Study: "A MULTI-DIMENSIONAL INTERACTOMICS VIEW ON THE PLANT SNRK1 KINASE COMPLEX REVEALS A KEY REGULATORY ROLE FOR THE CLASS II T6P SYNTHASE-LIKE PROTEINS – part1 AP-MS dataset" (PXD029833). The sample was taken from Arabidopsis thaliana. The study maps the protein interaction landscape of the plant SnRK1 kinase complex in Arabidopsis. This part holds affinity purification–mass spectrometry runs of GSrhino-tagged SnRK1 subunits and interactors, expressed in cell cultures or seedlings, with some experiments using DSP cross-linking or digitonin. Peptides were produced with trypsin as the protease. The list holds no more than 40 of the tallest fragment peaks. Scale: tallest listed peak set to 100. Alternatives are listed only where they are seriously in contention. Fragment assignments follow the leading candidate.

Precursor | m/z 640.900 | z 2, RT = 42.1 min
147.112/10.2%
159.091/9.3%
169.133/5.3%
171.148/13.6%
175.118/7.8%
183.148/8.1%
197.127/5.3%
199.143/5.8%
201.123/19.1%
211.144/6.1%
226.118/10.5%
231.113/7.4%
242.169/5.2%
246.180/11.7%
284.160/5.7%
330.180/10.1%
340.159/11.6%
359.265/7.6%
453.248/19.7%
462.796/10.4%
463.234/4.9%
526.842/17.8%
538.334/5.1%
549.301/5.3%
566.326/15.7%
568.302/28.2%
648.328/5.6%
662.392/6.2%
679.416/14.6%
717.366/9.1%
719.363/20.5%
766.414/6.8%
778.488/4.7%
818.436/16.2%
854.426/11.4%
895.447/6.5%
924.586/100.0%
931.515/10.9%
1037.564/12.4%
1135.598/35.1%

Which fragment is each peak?
147.112 (y1 +K), 246.180 (y2 +V), 359.265 (y3 +L), 924.586 (y8), 462.796 (y8++), 526.842 (y9++ +K), 201.123 (a2), 340.159 (internal-PQN), 453.248 (internal-PQNL), 566.326 (internal-PQNLL), 679.416 (internal-PQNLLL)

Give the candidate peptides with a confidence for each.
DLKPQNLLLVK
Confidence: very high
Lower-ranked matches: none found

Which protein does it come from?
Cyclin-dependent kinase B1-1 (CDKB1-1, P25859), residues 142 to 152; it is shared, with other genes numbering 1.

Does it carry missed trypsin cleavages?
No, none.